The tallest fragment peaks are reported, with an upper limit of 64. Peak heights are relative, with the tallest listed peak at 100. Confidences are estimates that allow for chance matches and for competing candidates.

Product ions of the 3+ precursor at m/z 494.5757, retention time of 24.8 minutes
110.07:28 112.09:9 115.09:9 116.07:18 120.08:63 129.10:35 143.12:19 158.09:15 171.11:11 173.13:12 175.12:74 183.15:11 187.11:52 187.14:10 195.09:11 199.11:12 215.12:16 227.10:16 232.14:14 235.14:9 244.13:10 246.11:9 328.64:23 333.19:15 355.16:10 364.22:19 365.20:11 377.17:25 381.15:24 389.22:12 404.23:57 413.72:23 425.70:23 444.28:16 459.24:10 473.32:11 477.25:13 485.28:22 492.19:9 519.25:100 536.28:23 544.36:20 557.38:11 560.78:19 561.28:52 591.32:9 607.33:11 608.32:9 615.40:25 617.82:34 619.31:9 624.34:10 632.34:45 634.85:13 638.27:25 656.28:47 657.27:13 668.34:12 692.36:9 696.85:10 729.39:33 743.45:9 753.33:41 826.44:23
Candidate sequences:
1. FQGHADPPLDATGR (prob. 99%)
Modifications: none | Chemical formula: C64H96N20O21 | Error: -0.4 ppm | Matched intensity: 53% | Bonds covered: 8 of 13 | Protein match: Phosphoglycerate mutase (gpm, Q0RPE4) | Position in protein: 19-32 | Taxon: Frankia alni
Assigned peaks: 110.07 is immonium H, 112.09 is immonium R-17, 120.08 is immonium F, 158.09 is y1-17, 175.12 is y1, 195.09 is int. GH, 215.12 is y2-17, 232.14 is y2, 328.64 is b6^2+, 333.19 is y3, 365.20 is y7^2+, 377.17 is b7^2+, 381.15 is int. GHAD, 404.23 is y4, 413.72 is y8^2+, 425.70 is b8^2+, 519.25 is y5, 632.34 is y6, 638.27 is b6-18, 656.28 is b6, 729.39 is y7, 753.33 is b7, 826.44 is y8

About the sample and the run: Sample: Frankia alni ACN14a. Sample details: strain: ACN14a. Digestion of the proteins employed trypsin. Note that the instrument was Q Exactive.